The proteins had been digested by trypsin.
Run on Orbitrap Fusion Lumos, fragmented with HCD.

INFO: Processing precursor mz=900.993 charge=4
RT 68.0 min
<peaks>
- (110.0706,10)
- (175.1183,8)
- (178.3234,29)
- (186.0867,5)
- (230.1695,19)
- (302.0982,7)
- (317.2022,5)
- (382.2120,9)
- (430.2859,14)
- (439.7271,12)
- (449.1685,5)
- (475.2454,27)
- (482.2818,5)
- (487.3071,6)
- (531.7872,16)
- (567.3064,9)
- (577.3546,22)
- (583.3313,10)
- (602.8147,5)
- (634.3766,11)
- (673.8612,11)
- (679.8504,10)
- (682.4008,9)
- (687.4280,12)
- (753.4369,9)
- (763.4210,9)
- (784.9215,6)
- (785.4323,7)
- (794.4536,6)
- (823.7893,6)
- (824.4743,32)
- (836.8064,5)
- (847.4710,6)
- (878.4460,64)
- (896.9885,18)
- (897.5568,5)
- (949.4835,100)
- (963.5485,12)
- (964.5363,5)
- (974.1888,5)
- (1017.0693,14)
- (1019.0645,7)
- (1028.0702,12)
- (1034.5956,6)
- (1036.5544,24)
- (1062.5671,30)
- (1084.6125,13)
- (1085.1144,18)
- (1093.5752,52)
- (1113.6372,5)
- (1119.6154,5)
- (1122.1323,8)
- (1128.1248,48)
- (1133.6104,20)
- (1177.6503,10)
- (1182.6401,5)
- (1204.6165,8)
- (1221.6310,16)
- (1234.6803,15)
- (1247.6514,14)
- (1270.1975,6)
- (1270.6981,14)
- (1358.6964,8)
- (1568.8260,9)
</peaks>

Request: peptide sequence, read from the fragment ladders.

Precursor (4+) at m/z 900.993: neutral mass 3599.943 Da.

For the y series, read from the C-terminus and start from water plus a proton (19.018):
y1 175.1183: +156.1005 = R
y(n) 482.2818: +307.1635 = a gap (residues unknown)
y(n) 583.3313: +101.0495 = T
y(n) 682.4008: +99.0695 = V
y(n) 753.4369: +71.0361 = A
y(n) 824.4743: +71.0374 = A
y(n) 1036.5544: +212.0801 = perhaps D + P (order unknown)
y(n) 1093.5752: +57.0208 = G
y(n) 1221.6310: +128.0558 = Q
y(n) 1358.6964: +137.0654 = H
y(n) 1568.8260: +210.1296 = perhaps L/I + P (order unknown)
Final y -> MH+: 2032.12 = a gap (residues unknown)

Beginning at a proton (1.007), read the b ions from the N-terminus:
b1 317.2022: +316.1949 = S with the terminal +229.16
b2 430.2859: +113.0837 = L/I
b3 577.3546: +147.0687 = F
b4 634.3766: +57.0220 = G
b5 763.4210: +129.0444 = E
b6 878.4460: +115.0250 = D
b7 949.4835: +71.0375 = A
b8 1062.5671: +113.0836 = L/I
b9 1133.6104: +71.0433 = A
b10 1247.6514: +114.0410 = N

Across the two ladders, b 1247.6514 to the complement of y 1568.8260: 785.48 = a gap (residues unknown)

Combined: (+229.16)-SLFGEDALAN<785.48><210.1296>HQG<212.0801>AAVT<307.1635>R. These steps give only the mass of each gap. L is written for L/I.

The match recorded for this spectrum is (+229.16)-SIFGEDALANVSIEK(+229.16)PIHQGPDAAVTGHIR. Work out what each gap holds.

VSIEK(+229.16) accounts for the 785.48 gap (calc. 785.485).
PI accounts for the 210.1296 gap (calc. 210.137).
PD accounts for the 212.0801 gap (calc. 212.080).
GHI accounts for the 307.1635 gap (calc. 307.164).
The peptide's calculated mass is 3599.947 Da.

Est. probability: 0.99
Peak assignments: Imm-H 110.07, y_1+ 175.12, internal AN 186.09, cleaved tag 230.17, internal GED 302.10, b_1+ 317.20, b_2+ 430.29, internal FGED 449.17, y_4+ 482.28, internal EK(+229.16) 487.31, b_3+ 577.35, y_5+ 583.33, b_4+ 634.38, y_13++ 679.85, y_6+ 682.40, internal SIEK(+229.16) 687.43, y_7+ 753.44, b_5+ 763.42, y_15++ 784.92, y_8+ 824.47, b_19+++ 836.81, b_6+ 878.45, b_7+ 949.48, y_16++ 963.55, b_15++ 1017.07, y_17-H2O++ 1019.06, y_17++ 1028.07, y_10+ 1036.55, b_8+ 1062.57, y_18++ 1084.61, y_18++ 13C 1085.11, y_11+ 1093.58, y_19-NH3++ 1119.62, b_17++ 1122.13, y_19++ 1128.12, b_9+ 1133.61, y_20++ 1177.65, y_12-NH3+ 1204.62, y_12+ 1221.63, y_21++ 1234.68, b_10+ 1247.65, y_22++ 1270.20, y_22++ 13C 1270.70, y_13+ 1358.70, y_15+ 1568.83